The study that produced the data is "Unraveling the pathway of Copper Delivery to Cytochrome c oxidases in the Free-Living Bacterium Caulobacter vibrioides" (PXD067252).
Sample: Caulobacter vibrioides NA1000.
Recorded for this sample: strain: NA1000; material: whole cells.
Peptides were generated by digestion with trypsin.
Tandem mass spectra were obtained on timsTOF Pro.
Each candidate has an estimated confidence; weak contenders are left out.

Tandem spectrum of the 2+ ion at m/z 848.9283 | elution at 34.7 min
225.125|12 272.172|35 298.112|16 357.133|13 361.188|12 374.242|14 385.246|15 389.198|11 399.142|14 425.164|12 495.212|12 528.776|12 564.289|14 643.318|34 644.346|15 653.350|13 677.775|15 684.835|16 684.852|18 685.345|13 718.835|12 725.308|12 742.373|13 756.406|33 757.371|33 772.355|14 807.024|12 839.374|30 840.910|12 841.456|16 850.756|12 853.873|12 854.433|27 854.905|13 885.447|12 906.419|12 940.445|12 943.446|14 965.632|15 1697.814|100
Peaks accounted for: y2 at 272.17, y5 at 643.32, y6 at 756.41, y7 at 885.45
Best match: ALVENLDGELQQDPR
Match confidence: strong
Modifications: none; Molecular formula: C71H117N21O27; Calculated monoisotopic mass: 1695.8428 Da; Precursor error: -0.4 ppm; Cleavages seen: 4 of 14; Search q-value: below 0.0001; Residues the ladder does not order: A1-G8, Q11-D13, P14-R15